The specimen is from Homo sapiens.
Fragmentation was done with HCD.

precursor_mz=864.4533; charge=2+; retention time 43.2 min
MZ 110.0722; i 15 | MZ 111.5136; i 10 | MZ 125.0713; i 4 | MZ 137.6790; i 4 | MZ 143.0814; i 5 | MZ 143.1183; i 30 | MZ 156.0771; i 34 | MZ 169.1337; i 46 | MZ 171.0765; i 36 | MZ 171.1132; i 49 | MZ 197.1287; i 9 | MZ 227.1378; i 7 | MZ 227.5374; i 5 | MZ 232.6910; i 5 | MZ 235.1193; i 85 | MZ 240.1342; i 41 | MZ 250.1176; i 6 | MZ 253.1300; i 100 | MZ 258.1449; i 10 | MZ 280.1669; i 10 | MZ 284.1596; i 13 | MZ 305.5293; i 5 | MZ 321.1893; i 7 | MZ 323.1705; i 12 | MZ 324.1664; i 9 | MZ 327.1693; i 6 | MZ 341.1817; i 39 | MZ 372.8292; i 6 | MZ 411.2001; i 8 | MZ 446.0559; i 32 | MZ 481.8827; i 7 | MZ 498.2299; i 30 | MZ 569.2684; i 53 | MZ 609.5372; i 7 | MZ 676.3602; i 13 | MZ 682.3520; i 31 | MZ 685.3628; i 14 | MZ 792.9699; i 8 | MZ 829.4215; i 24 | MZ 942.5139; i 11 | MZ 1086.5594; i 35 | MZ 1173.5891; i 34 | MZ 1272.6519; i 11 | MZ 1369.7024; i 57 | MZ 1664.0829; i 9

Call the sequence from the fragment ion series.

The 2+ precursor at m/z 864.4533 corresponds to a neutral mass of 1726.892 Da.

y series, reading in from the C-terminus, initial value water plus a proton (19.018):
y1 156.0771: +137.0593 = H
y2 253.1300: +97.0529 = P
y3 324.1664: +71.0364 = A
y4 411.2001: +87.0337 = S
y5 498.2299: +87.0298 = S
y6 569.2684: +71.0385 = A
y7 682.3520: +113.0836 = L/I
y8 829.4215: +147.0695 = F
y9 942.5139: +113.0924 = L/I
y11 1086.5594: +144.0455 = perhaps G + S (order unknown)
y12 1173.5891: +87.0297 = S
y13 1272.6519: +99.0628 = V
y14 1369.7024: +97.0505 = P
Remainder from the last y ion to MH+: 358.20 = a stretch that the mass alone does not identify

Reading from the N-terminal end, the b series starts at a proton (1.007):
b2 171.1132: +170.1059 = perhaps A + V, or G + L/I (order unknown)
b3 258.1449: +87.0317 = S

Across the two ladders, b 258.1449 to the complement of y 1369.7024: 101.06 = T

What the steps support is [gap 170.1059]STPVS[gap 144.0455]LFLASSAPH; they leave the rest open. L is written for L/I.

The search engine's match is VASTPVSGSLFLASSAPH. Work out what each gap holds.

VA accounts for the 170.1059 gap (calc. 170.106).
GS accounts for the 144.0455 gap (calc. 144.053).
The peptide's calculated mass is 1726.889 Da.

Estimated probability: 99%
Fragment ions: y2 253.1300, y2-18 235.1193, y14 1369.7024, y6 569.2684, b2 171.1132, int. PV-28 169.1337, b3-18 240.1342, b4-18 341.1817, y11 1086.5594, y12 1173.5891, y1 156.0771, y7 682.3520, a2 143.1183, y5 498.2299, y8 829.4215, imm H 110.0722, y14^2+ 685.3628, y14-18^2+ 676.3602, int. PVS 284.1596, y9 942.5139, y13 1272.6519, b3 258.1449, int. PV 197.1287, y3 324.1664, y4 411.2001